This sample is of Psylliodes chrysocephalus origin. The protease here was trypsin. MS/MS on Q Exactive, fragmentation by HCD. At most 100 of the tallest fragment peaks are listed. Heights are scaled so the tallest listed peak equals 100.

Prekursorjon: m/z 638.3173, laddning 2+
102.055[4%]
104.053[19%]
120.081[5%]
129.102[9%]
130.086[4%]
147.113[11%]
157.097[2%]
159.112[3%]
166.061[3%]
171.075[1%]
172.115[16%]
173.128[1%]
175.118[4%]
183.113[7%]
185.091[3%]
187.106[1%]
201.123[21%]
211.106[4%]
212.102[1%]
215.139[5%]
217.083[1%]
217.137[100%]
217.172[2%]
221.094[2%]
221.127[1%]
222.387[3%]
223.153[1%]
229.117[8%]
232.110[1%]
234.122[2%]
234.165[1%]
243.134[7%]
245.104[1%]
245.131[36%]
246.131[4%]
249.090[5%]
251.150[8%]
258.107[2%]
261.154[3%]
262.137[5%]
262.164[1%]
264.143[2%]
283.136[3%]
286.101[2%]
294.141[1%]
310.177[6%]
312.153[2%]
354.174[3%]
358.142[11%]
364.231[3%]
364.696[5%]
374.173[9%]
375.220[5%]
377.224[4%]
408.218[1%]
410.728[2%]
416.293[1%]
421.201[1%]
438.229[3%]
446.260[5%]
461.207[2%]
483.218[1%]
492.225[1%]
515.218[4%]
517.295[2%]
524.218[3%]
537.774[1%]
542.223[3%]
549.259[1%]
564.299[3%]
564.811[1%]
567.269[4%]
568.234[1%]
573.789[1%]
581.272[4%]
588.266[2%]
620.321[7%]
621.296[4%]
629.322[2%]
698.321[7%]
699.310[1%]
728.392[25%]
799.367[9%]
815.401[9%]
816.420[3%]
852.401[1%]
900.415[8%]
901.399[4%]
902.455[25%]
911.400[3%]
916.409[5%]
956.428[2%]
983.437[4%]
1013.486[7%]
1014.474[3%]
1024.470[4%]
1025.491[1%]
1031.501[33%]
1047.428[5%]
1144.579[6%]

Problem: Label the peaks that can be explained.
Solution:
Imm-E: 102.055
Imm-M: 104.053
y1-H2O: 129.102
y1-NH3: 130.086
y1: 147.113
internal SP-CO: 157.097
internal SP: 185.091
internal LD-CO: 201.123
internal PN: 212.102
internal LE-CO: 215.139
internal ES: 217.083
a2: 217.137
internal LD: 229.117
internal LE: 243.134
b2: 245.131
y2: 262.137
internal PNA: 283.136
internal PNAA: 354.174
y7++: 364.696
b3: 374.173
y3: 375.220
y8++: 408.218
y4: 446.260
b4: 461.207
y5: 517.295
precursor-H2O++: 629.322
y7: 728.392
b9: 901.399
y9: 902.455
y10-H2O: 1013.486
b10: 1014.474
y10: 1031.501
y11: 1144.579

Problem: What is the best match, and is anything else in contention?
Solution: MLESSPNAALDK
Confidence: very strong, 99%
Also possible: none

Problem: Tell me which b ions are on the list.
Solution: b2, b3, b4, b9 and b10.

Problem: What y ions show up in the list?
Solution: y1, y2, y3, y4, y5, y7, y8, y9, y10 and y11.